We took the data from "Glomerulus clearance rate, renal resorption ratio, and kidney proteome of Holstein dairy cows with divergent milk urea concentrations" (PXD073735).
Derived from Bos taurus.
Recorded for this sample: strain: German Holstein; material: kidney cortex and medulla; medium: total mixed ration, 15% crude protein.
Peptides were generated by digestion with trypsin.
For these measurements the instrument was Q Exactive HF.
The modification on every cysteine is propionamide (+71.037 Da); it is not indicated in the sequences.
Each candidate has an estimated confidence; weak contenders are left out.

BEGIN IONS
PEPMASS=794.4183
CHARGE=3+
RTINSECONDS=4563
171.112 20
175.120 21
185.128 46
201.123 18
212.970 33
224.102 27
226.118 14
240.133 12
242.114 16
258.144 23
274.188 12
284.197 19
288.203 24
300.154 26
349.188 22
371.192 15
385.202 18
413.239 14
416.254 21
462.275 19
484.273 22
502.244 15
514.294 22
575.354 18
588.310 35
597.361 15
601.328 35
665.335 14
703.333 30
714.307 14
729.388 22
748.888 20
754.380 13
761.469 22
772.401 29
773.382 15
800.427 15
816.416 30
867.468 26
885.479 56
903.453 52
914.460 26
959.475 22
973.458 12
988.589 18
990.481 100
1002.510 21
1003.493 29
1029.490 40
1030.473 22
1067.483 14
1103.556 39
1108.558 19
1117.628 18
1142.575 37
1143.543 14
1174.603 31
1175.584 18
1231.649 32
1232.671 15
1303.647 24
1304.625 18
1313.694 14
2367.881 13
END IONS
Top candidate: HYTLSVALPGSILDNAQSPELR [99%]
Modified residues: none; Intensity explained: 30%; Cleavages seen: 11 of 21; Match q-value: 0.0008; Species: Bos taurus; Precursor neutral mass: 2380.233 Da
Fragment matches:
* 175.120 = y1
* 288.203 = y2
* 514.294 = y4
* 601.328 = y5
* 729.388 = y6
* 800.427 = y7
* 914.460 = y8
* 1029.490 = y9
* 1142.575 = y10
* 748.888 = y14++
* 772.401 = b7
* 885.479 = b8
* 754.380 = b7-H2O
* 867.468 = b8-H2O
* 1108.558 = b11-H2O
* 224.102 = internal PGS-H2O
* 242.114 = internal PGS
* 284.197 = internal VAL
Apparently also in the isolation window: LGSVNENLSVLLMAK/2 at m/z 794.44, with b2 171.112, b3 258.144, y3 349.188, y4 462.275, y5 575.354, y9 988.589, y10 1117.628